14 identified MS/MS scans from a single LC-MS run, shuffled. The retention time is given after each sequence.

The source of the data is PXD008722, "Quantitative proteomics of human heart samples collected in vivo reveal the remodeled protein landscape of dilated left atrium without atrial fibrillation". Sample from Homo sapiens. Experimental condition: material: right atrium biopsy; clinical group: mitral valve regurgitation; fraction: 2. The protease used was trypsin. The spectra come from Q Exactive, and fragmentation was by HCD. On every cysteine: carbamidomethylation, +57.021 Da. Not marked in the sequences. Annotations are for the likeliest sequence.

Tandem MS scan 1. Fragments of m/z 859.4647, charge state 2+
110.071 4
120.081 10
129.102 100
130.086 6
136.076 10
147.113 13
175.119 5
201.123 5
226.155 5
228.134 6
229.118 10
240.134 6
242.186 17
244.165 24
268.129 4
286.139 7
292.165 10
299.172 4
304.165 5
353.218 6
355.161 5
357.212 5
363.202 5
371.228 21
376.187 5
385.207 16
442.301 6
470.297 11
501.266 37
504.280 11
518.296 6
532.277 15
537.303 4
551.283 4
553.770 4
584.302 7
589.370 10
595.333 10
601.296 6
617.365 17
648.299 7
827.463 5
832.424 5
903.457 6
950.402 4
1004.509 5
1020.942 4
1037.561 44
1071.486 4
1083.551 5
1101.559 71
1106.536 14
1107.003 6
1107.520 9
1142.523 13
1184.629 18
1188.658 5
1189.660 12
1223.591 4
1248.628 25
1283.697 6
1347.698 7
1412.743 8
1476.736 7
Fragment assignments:
y1: 147.113
y5: 501.266
y6: 648.299
y8: 832.424
y9: 903.457
y10: 1004.509
y11: 1101.559
y11^2+: 551.283
y12: 1248.628
y13: 1347.698
y14: 1476.736
b2: 242.186
b3: 371.228
b4: 470.297
b5: 617.365
y1-H2O: 129.102
y1-NH3: 130.086
y6-CH4SO: 584.302
y11-CH4SO: 1037.561
y11-H2O: 1083.551
y12-CH4SO: 1184.629
y13-CH4SO: 1283.697
y14-CH4SO: 1412.743
b3-H2O: 353.218
a4: 442.301
a5: 589.370
prec-CH4SO^2+: 827.463
PGAE internal: 355.161
KEV internal: 357.212
EVF internal: 376.187
KEVF internal: 504.280
PTAALM(+15.99) internal: 601.296
immonium F: 120.081
ID: LKEVFPTAALM(+15.99)PGAEK
Assignment confidence: 99%
RT (min): 38.8

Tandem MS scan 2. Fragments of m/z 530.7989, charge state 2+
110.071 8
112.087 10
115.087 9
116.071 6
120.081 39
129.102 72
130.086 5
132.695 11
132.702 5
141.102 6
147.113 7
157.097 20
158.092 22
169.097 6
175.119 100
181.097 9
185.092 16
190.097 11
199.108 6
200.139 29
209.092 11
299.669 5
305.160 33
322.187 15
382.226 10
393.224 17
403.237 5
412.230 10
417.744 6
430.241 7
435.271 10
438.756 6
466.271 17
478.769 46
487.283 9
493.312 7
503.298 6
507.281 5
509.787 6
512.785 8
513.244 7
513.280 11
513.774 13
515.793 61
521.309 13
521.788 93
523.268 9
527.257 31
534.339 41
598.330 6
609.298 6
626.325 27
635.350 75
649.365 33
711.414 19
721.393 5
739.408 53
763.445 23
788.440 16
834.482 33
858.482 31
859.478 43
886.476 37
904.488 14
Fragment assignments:
y1: 175.119
y2: 322.187
y3: 435.271
y4: 534.339
y5: 649.365
y6^2+: 403.237
y7^2+: 438.756
y8^2+: 487.283
b2: 185.092
b4: 412.230
b5: 527.257
b6: 626.325
b7: 739.408
b8: 886.476
y1-NH3: 158.092
y2-NH3: 305.160
y6-NH3: 788.440
y7-NH3: 859.478
y7-NH3^2+: 430.241
y8-NH3^2+: 478.769
b6-NH3: 609.298
b7-H2O: 721.393
a2: 157.097
a6: 598.330
a7: 711.414
a8: 858.482
prec-H2O^2+: 521.788
PA-CO internal: 141.102
PA internal: 169.097
immonium R-NH3: 112.087
immonium F: 120.081
ID: SPARDVIFR
Assignment confidence: 99%
RT (min): 22.1

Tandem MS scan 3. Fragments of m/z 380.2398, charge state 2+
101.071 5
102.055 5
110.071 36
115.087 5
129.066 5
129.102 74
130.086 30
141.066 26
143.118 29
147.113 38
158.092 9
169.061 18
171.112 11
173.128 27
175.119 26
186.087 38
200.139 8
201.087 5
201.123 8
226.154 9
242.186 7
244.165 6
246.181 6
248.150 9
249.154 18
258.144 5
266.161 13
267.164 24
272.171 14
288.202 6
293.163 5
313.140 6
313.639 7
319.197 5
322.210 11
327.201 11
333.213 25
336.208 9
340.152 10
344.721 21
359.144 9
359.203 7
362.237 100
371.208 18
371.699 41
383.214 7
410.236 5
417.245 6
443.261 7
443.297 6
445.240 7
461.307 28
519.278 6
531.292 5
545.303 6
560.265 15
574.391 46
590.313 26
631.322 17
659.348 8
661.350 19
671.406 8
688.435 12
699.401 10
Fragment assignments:
y1: 147.113
y2: 246.181
y3: 333.213
y4: 461.307
y5: 574.391
y6: 688.435
y6^2+: 344.721
b2: 186.087
y1-H2O: 129.102
y1-NH3: 130.086
y4-H2O: 443.297
y6-NH3: 671.406
y6-NH3^2+: 336.208
b2-NH3: 169.061
b4-NH3: 410.236
a2: 158.092
NLKS internal: 443.261
ID: ANLKSVK
Assignment confidence: 99%
RT (min): 2.6

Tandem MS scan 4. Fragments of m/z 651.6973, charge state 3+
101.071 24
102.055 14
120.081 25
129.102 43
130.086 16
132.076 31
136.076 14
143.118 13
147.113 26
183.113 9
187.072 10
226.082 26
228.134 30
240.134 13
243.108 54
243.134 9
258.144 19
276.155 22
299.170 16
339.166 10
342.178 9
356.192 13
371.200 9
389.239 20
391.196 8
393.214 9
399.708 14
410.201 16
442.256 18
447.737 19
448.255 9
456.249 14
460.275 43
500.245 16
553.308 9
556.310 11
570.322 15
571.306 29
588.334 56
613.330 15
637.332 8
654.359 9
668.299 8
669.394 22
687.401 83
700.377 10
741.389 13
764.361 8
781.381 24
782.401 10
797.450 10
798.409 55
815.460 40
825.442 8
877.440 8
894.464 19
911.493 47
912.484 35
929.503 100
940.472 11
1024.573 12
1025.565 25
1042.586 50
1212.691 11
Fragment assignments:
y1: 147.113
y2: 276.155
y3: 389.239
y4: 460.275
y5: 588.334
y6: 687.401
y7: 815.460
y8: 929.503
y9: 1042.586
y11: 1212.691
b2: 243.108
b3: 371.200
b4: 500.245
b5: 613.330
b6: 741.389
b7: 798.409
b7^2+: 399.708
b8: 911.493
b8^2+: 456.249
b9: 1024.573
y1-H2O: 129.102
y1-NH3: 130.086
y2-H2O: 258.144
y5-H2O: 570.322
y5-NH3: 571.306
y6-H2O: 669.394
y7-H2O: 797.450
y8-NH3: 912.484
y9-NH3: 1025.565
b2-NH3: 226.082
b7-NH3: 781.381
b7-NH3^2+: 391.196
b8-NH3: 894.464
b8-NH3^2+: 447.737
LN internal: 228.134
EL internal: 243.134
LQG internal: 299.170
NQV internal: 342.178
LNQ internal: 356.192
immonium Q: 101.071
immonium E: 102.055
ID: NQKELQGLLNQVQALEK
Assignment confidence: 99%
RT (min): 53.4

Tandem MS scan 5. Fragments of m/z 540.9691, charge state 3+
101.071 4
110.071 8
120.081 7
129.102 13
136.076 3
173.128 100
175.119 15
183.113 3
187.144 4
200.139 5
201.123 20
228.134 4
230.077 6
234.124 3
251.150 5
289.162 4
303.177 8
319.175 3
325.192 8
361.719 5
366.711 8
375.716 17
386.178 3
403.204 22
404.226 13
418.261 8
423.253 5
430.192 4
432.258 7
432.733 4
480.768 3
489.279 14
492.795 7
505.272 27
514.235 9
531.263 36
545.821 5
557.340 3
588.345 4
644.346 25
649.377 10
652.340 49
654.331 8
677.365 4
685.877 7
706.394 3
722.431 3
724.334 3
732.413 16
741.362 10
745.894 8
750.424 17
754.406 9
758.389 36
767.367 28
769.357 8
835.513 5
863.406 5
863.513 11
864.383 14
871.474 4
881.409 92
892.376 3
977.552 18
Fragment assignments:
y1: 175.119
y2: 289.162
y3: 403.204
y4: 531.263
y5: 644.346
y6: 758.389
y7: 871.474
y11^2+: 685.877
y12^2+: 754.406
b2: 251.150
b5: 649.377
b5^2+: 325.192
b6: 750.424
b6^2+: 375.716
b7: 863.513
b7^2+: 432.258
b8: 977.552
b8^2+: 489.279
b9^2+: 545.821
y3-NH3: 386.178
y4-NH3: 514.235
y6-NH3: 741.362
y11-NH3^2+: 677.365
y12-NH3^2+: 745.894
b6-H2O: 732.413
b6-H2O^2+: 366.711
b7-H2O^2+: 423.253
b8-NH3^2+: 480.768
a6: 722.431
a7: 835.513
LN-CO internal: 200.139
LN internal: 228.134
immonium Q: 101.071
immonium H: 110.071
ID: LHRLETLNLQNNR
Assignment confidence: 99%
Probable second peptide in the scan: SLNDFTTQR (2+), giving b2 201.123, y2 303.177, y3 404.226, b4 430.192, y4 505.272, y5 652.340, y6 767.367, y7 881.409
RT (min): 23.7

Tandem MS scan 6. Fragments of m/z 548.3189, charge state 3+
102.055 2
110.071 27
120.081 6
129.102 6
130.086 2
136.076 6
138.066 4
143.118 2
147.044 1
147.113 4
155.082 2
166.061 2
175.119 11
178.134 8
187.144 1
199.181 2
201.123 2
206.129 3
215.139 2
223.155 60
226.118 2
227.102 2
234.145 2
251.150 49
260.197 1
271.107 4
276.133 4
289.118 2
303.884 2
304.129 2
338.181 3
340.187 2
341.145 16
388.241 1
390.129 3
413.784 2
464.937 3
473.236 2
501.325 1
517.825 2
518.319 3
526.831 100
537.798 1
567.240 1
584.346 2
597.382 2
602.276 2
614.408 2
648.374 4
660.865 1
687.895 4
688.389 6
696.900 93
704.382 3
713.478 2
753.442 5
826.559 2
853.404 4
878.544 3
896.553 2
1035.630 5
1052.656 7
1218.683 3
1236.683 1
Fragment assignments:
y1: 175.119
y3: 388.241
y4: 501.325
y5: 614.408
y6: 713.478
y7: 826.559
y7^2+: 413.784
y9: 1052.656
y9^2+: 526.831
y10^2+: 584.346
y12^2+: 648.374
y13^2+: 696.900
y13^3+: 464.937
y14^2+: 753.442
b2: 251.150
y5-NH3: 597.382
y9-NH3: 1035.630
y9-H2O^2+: 517.825
y9-NH3^2+: 518.319
y13-H2O^2+: 687.895
y13-NH3^2+: 688.389
a2: 223.155
PG internal: 155.082
PGA internal: 226.118
PE internal: 227.102
PEL internal: 340.187
PGAD internal: 341.145
PGADPE internal: 567.240
immonium E: 102.055
immonium H: 110.071
ID: HLPGADPELVLLGRR
Assignment confidence: 99%
RT (min): 40.9

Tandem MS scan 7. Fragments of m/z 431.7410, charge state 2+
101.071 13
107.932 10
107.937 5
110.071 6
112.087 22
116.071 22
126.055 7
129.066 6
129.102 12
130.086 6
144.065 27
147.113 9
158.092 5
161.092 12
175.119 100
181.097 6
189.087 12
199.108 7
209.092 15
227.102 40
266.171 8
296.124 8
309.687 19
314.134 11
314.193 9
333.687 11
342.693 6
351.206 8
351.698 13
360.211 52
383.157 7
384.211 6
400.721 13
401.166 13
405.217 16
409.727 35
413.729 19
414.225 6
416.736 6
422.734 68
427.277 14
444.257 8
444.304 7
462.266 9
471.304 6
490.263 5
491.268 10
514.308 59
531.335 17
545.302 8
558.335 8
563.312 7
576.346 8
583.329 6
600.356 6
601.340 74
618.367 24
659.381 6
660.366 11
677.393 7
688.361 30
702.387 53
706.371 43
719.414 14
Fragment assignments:
y1: 175.119
y3: 444.304
y4: 531.335
y4^2+: 266.171
y5: 618.367
y5^2+: 309.687
y6: 719.414
y6^2+: 360.211
b1: 144.065
b6: 688.361
y1-NH3: 158.092
y2-NH3: 314.193
y3-NH3: 427.277
y4-NH3: 514.308
y5-H2O: 600.356
y5-NH3: 601.340
y6-NH3: 702.387
y6-H2O^2+: 351.206
y6-NH3^2+: 351.698
b2-H2O: 227.102
b3-H2O: 314.134
b4-H2O: 401.166
a1: 116.071
a6: 660.366
prec-H2O^2+: 422.734
TS-CO internal: 161.092
TS internal: 189.087
SSIR internal: 444.257
immonium R-NH3: 112.087
ID: (+42.01)-TTSSIRR
Assignment confidence: 99%
RT (min): 10.7

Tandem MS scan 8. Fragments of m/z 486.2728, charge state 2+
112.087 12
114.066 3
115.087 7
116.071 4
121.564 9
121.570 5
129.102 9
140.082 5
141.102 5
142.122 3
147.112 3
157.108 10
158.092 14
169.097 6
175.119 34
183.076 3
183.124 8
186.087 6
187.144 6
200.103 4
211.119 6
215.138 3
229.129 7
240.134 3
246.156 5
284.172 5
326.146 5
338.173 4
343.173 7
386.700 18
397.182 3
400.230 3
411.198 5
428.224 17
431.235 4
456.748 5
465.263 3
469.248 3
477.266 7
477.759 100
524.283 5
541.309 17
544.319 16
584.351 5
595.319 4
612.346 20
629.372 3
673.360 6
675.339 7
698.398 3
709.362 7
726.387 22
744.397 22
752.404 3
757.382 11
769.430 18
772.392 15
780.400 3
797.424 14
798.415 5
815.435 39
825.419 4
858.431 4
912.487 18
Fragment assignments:
y1: 175.119
y2: 246.156
y4: 431.235
y5: 544.319
y6: 673.360
y7: 744.397
y8: 815.435
b4: 428.224
b5: 541.309
b6: 612.346
b7: 726.387
b8: 797.424
y1-H2O: 157.108
y1-NH3: 158.092
y2-NH3: 229.129
y3-NH3: 343.173
y8-NH3: 798.415
b2-NH3: 211.119
b4-NH3: 411.198
b5-NH3: 524.283
b6-NH3: 595.319
b7-NH3: 709.362
b8-NH3: 780.400
a4: 400.230
a6: 584.351
a7: 698.398
a8: 769.430
prec-H2O^2+: 477.266
prec-NH3^2+: 477.759
AN internal: 186.087
immonium R-NH3: 112.087
ID: RAAELANAR
Assignment confidence: 99%
RT (min): 7.4

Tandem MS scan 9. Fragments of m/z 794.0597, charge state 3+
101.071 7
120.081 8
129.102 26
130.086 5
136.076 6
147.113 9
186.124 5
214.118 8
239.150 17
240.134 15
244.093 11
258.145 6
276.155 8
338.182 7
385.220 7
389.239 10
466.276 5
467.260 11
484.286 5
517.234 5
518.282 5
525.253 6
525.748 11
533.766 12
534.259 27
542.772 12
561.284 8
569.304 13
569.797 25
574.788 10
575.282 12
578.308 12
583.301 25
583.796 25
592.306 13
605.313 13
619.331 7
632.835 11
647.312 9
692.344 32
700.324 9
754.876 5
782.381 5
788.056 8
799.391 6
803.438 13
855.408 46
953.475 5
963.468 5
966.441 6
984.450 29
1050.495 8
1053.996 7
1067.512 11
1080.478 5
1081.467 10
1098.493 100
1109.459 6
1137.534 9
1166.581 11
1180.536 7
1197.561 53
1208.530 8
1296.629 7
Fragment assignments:
y1: 147.113
y2: 276.155
y3: 389.239
y4: 518.282
y5: 605.313
y6: 692.344
y7: 855.408
y8: 984.450
y9: 1098.493
y10: 1197.561
y11: 1296.629
b3: 385.220
b4: 484.286
b9^2+: 542.772
b10^2+: 592.306
y1-H2O: 129.102
y1-NH3: 130.086
y2-H2O: 258.145
y8-H2O: 966.441
y9-H2O: 1080.478
y9-NH3: 1081.467
y10-NH3: 1180.536
y18-NH3^2+: 1053.996
b2-H2O: 239.150
b2-NH3: 240.134
b2-H2O^2+: 120.081
b4-H2O: 466.276
b4-NH3: 467.260
b8-NH3: 953.475
b9-NH3: 1067.512
b9-H2O^2+: 533.766
b9-NH3^2+: 534.259
b10-NH3: 1166.581
b10-H2O^2+: 583.301
b10-NH3^2+: 583.796
b11-H2O^2+: 632.835
b13-NH3^2+: 754.876
a1: 101.071
prec-H2O^3+: 788.056
NV-CO internal: 186.124
NV internal: 214.118
NE internal: 244.093
immonium Y: 136.076
ID: QKQVKDNENVVNEYSSELEK
Assignment confidence: 99%
RT (min): 31.0

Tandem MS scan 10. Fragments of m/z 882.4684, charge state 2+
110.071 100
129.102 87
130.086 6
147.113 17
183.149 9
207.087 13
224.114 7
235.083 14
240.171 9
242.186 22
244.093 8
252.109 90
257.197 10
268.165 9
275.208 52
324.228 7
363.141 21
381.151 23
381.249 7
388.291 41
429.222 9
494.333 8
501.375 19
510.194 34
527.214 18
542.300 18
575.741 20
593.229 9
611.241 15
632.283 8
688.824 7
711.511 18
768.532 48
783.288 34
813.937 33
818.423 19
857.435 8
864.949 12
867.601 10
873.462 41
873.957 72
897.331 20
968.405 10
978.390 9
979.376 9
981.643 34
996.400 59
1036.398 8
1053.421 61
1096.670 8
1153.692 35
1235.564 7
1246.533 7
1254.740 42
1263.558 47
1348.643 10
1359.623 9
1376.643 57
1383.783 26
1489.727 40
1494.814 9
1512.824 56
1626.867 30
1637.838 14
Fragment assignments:
y1: 147.113
y2: 275.208
y3: 388.291
y4: 501.375
y6: 711.511
y7: 768.532
y8: 867.601
y9: 981.643
y10: 1096.670
y11: 1153.692
y12: 1254.740
y13: 1383.783
y14: 1512.824
y15: 1626.867
y15^2+: 813.937
b2: 252.109
b3: 381.151
b4: 510.194
b5: 611.241
b7: 783.288
b8: 897.331
b9: 996.400
b10: 1053.421
b10^2+: 527.214
b11^2+: 575.741
b12: 1263.558
b12^2+: 632.283
b13: 1376.643
b13^2+: 688.824
b14: 1489.727
y1-H2O: 129.102
y1-NH3: 130.086
y2-H2O: 257.197
y14-H2O: 1494.814
b2-NH3: 235.083
b3-H2O: 363.141
b5-H2O: 593.229
b9-H2O: 978.390
b9-NH3: 979.376
b10-NH3: 1036.398
b12-NH3: 1246.533
b13-NH3: 1359.623
a2: 224.114
a9: 968.405
a12: 1235.564
a13: 1348.643
prec-H2O^2+: 873.462
prec-NH3^2+: 873.957
IK internal: 242.186
NE internal: 244.093
GPL internal: 268.165
PLI internal: 324.228
GPLI internal: 381.249
immonium H: 110.071
ID: HNEETGDNVGPLIIKK
Assignment confidence: 99%
RT (min): 25.5

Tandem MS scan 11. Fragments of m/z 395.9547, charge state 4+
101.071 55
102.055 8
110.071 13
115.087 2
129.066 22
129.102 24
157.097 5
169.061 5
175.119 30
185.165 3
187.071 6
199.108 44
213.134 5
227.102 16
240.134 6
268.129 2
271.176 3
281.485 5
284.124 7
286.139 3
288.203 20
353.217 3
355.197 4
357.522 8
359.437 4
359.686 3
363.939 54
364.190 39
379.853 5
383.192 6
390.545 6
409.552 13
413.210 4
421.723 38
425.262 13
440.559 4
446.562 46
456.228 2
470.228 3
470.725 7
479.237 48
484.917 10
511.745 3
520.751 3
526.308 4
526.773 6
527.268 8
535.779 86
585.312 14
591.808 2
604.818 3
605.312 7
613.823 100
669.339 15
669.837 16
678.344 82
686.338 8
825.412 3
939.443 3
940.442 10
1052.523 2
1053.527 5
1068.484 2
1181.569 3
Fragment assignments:
y1: 175.119
y2: 288.203
y3: 425.262
y3^2+: 213.134
y4: 526.308
y5: 686.338
y6^2+: 421.723
y6^3+: 281.485
y7^2+: 479.237
y8^2+: 535.779
y8^3+: 357.522
y9^2+: 585.312
y9^3+: 390.545
y10^2+: 613.823
y10^3+: 409.552
y11^2+: 678.344
y12^3+: 484.917
y12^4+: 363.939
b2: 129.066
y2-NH3: 271.176
y6-NH3: 825.412
y6-NH3^2+: 413.210
y7-NH3: 940.442
y7-H2O^2+: 470.228
y7-NH3^2+: 470.725
y8-NH3: 1053.527
y8-H2O^2+: 526.773
y8-NH3^2+: 527.268
y10-H2O^2+: 604.818
y10-NH3^2+: 605.312
y11-H2O^2+: 669.339
y11-NH3^2+: 669.837
a2: 101.071
GV-CO internal: 129.102
GV internal: 157.097
EG-H2O internal: 169.061
EG internal: 187.071
PE-CO internal: 199.108
PE internal: 227.102
EGV-H2O internal: 268.129
PEG internal: 284.124
EGV internal: 286.139
PEGV internal: 383.192
immonium E: 102.055
immonium H: 110.071
y12^4+ M+1: 364.190
ID: GAPEGVIDRCTHIR
Assignment confidence: 99%
RT (min): 21.9

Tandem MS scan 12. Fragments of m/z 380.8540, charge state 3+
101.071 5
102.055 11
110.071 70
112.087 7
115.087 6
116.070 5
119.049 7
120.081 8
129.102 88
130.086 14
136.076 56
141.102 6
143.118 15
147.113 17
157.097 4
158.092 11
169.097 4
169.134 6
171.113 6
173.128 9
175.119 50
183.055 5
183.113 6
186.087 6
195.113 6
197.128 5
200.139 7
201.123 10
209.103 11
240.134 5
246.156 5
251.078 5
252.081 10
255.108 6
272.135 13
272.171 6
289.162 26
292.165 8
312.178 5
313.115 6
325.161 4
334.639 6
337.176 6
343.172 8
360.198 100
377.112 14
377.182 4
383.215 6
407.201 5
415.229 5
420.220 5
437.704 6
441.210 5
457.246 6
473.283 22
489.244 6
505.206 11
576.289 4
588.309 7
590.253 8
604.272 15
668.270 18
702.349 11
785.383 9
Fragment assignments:
y1: 175.119
y2: 289.162
y3: 360.198
y4: 473.283
y5: 588.309
y7: 702.349
y9^2+: 489.244
b2: 292.165
b6: 668.270
b6^2+: 334.639
y1-NH3: 158.092
y2-NH3: 272.135
y3-NH3: 343.172
y8-CH4SO: 785.383
y9-CH4SO^2+: 457.246
b6-CH4SO: 604.272
AN internal: 186.087
M(+15.99)GGD internal: 377.112
immonium R-NH3: 112.087
immonium Y: 136.076
ID: YKM(+15.99)GGDIANR
Assignment confidence: 99%
RT (min): 9.8

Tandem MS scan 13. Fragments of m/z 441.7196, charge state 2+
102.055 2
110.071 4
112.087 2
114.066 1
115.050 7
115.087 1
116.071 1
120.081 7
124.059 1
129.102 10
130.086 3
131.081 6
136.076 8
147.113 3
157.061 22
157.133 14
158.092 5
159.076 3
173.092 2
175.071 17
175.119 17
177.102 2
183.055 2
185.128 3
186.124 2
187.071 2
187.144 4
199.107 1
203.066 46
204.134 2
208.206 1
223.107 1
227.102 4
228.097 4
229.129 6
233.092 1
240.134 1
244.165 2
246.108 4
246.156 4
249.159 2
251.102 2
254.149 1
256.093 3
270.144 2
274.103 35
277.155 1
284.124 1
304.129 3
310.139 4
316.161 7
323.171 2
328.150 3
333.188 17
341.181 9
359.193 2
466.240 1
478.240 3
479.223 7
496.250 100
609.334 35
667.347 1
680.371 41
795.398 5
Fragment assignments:
y1: 175.119
y2: 246.156
y3: 333.188
y4: 496.250
y5: 609.334
y6: 680.371
y7: 795.398
b2: 203.066
b3: 274.103
y1-NH3: 158.092
y2-NH3: 229.129
y3-NH3: 316.161
y4-H2O: 478.240
y4-NH3: 479.223
b3-H2O: 256.093
a2: 175.071
a3: 246.108
SA-CO internal: 131.081
AI-CO internal: 157.133
SA internal: 159.076
AI internal: 185.128
DA internal: 187.071
YS-CO internal: 223.107
YS-H2O internal: 233.092
IY-CO internal: 249.159
YS internal: 251.102
IY internal: 277.155
immonium R-NH3: 112.087
immonium Y: 136.076
ID: SDAIYSAR
Assignment confidence: 99%
RT (min): 14.7

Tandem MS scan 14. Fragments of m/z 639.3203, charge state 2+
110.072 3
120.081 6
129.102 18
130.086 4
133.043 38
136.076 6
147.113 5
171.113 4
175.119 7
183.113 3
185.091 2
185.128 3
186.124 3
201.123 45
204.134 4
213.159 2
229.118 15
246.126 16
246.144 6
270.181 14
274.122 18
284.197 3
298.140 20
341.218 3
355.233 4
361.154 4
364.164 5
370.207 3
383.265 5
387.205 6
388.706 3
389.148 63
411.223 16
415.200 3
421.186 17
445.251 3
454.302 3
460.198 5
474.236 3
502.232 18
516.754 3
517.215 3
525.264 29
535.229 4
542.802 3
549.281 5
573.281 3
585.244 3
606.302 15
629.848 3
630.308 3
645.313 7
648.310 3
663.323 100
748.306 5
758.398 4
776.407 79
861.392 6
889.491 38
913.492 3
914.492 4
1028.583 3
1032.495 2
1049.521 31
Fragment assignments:
y1: 147.113
y2: 204.134
y3: 364.164
y4: 421.186
y5: 549.281
y6: 606.302
y7: 663.323
y8: 776.407
y8^2+: 388.706
y9: 889.491
y9^2+: 445.251
y10: 1049.521
y10^2+: 525.264
b2: 229.118
b3: 389.148
b4: 502.232
y1-H2O: 129.102
y1-NH3: 130.086
y2-H2O: 186.124
y10-NH3: 1032.495
y10-NH3^2+: 516.754
a2: 201.123
a3: 361.154
a4: 474.236
IG internal: 171.113
IC-CO internal: 246.126
IC internal: 274.122
LIG internal: 284.197
LIGG internal: 341.218
ICL internal: 387.205
immonium C(cam): 133.043
ID: DICLIGGKGCGK
Assignment confidence: 99%
RT (min): 25.0